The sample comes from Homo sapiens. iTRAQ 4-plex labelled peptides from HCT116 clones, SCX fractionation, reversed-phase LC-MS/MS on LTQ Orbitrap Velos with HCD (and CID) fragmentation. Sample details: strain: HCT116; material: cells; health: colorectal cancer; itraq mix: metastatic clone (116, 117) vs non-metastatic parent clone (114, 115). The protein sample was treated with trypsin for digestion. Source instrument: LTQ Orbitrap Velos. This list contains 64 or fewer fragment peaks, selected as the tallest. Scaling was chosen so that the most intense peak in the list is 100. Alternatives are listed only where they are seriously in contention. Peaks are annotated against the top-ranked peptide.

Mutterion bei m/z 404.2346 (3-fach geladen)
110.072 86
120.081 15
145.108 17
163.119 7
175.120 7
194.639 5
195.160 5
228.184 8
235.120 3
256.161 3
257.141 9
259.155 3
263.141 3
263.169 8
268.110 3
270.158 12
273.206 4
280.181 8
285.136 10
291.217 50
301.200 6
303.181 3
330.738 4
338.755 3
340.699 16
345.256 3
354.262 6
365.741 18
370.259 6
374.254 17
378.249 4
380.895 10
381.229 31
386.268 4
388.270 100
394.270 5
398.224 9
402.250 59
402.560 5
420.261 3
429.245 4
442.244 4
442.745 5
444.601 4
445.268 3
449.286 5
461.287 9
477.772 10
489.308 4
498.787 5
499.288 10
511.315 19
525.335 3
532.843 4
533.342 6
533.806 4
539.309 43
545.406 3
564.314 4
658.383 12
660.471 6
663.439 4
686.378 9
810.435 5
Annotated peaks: 291.217: y1 | 388.270: y2 | 194.639: y2^2 | 525.335: y3 | 263.169: y3^2 | 303.181: b2 | 402.250: b3 | 539.309: b4 | 270.158: b4^2 | 686.378: b5 | 273.206: y1-H2O | 370.259: y2-H2O | 374.254: a3 | 511.315: a4 | 658.383: a5 | 235.120: int(HP) | 257.141: int(HF-CO) | 285.136: int(HF) | 110.072: imm(H) | 120.081: imm(F)
Ranked matches:
1) [iTRAQ4plex]-TGVHFHPK[iTRAQ4plex]	near certain, 99%
Modified residues: an iTRAQ 4-plex tag on the N-terminus and an iTRAQ 4-plex tag on K8; Formula: C51[13C]6H87N15[15N]2O12; Monoisotopic mass: 1209.6862 Da; Mass error: -3.5 ppm; From protein: Nipped-B-like protein (NIPBL, Q6KC79); Position in protein: 2584-2591; Species: Homo sapiens; Neutral mass: 1209.682 Da; Order not fixed by the main ion series: T1-G2